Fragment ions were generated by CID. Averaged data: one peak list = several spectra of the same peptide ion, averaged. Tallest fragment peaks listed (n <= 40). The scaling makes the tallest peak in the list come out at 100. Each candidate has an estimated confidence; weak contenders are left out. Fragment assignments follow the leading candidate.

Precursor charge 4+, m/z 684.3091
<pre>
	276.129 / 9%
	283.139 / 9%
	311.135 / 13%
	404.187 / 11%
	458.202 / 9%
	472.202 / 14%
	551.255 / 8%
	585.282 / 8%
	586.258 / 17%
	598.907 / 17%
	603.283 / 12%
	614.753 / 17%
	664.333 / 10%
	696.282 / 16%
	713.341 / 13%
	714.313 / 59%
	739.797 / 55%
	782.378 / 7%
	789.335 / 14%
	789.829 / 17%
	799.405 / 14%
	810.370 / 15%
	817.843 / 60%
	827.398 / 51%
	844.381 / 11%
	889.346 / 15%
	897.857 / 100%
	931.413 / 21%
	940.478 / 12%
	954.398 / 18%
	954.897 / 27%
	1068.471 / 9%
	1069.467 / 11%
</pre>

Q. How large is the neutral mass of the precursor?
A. It comes to 2733.207 Da, via (m/z − 1.00728) × 4.

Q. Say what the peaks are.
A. 276.129 is internal-FQ; 283.139 is a2; 311.135 is b2; 404.187 is internal-FQQ; 458.202 is b3; 472.202 is y3; 551.255 is internal-FFQQ; 585.282 is y4; 586.258 is b4; 598.907 is y14³⁺; 614.753 is y9²⁺; 696.282 is y10²⁺; 713.341 is y5; 714.313 is b5; 739.797 is y11²⁺; 789.335 is y12²⁺; 789.829 is y12²⁺+i; 799.405 is a6; 810.370 is b6-NH3; 817.843 is y13²⁺; 827.398 is b6; 844.381 is y6; 889.346 is y14-NH3²⁺; 897.857 is y14²⁺; 931.413 is y7; 940.478 is b7; 954.398 is y15²⁺; 954.897 is y15²⁺+i; 1068.471 is y8; 1069.467 is y8+i

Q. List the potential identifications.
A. YFFQQLIC[Carbamidomethyl]GVSYC[Carbamidomethyl]HSMQIC[Carbamidomethyl]HR, firm

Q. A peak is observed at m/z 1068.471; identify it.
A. Identity of m/z 1068.471: y8 - the last 8 residues (HSMQICHR), charge 1+.